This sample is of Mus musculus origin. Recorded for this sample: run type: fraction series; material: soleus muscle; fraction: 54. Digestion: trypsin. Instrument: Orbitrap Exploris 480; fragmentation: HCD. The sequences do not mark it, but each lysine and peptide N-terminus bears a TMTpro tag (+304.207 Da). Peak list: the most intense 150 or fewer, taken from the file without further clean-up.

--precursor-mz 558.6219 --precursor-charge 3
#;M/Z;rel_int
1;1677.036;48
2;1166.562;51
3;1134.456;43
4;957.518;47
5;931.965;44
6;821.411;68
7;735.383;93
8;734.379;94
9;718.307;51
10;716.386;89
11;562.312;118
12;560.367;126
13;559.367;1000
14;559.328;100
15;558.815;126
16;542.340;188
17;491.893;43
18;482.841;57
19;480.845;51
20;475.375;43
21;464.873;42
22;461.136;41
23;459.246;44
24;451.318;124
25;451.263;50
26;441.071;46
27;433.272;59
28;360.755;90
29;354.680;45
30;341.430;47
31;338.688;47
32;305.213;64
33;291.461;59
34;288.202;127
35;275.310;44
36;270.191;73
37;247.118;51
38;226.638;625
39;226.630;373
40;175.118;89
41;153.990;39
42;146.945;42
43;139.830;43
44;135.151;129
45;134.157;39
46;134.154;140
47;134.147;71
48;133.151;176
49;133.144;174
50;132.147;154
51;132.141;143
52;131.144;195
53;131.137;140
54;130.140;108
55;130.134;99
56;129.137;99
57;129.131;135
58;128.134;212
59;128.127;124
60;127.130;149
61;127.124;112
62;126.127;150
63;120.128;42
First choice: AGEPGHSPADYLR
Estimated confidence: 0.99
Other contenders: none
Modified residues: only the fixed ones
Mass error: -3.3 ppm
Explained intensity: 46%
Cleavages seen: 8 of 12
Source protein: Dual specificity tyrosine-phosphorylation-regulated kinase 1B (Dyrk1b, Q9Z188)
Location: 391-403
Neutral mass: 1672.844 Da
Residues the ladder does not order: A1-G2, P4-G5, P8-D10
Peak identities: 175.12 (y1); 288.20 (y2); 451.26 (y3); 734.38 (y6); 821.41 (y7); 433.27 (b2); 562.31 (b3); 716.39 (b5); 270.19 (y2-H2O); 305.21 (tag ion); 126.13 (reporter); 127.12 (reporter); 127.13 (reporter); 128.13 (reporter); 128.13 (reporter); 129.13 (reporter); 129.14 (reporter); 130.13 (reporter); 130.14 (reporter); 131.14 (reporter); 131.14 (reporter); 132.14 (reporter); 132.15 (reporter); 133.14 (reporter); 133.15 (reporter); 134.15 (reporter); 134.15 (reporter); 134.16 (reporter); 135.15 (reporter)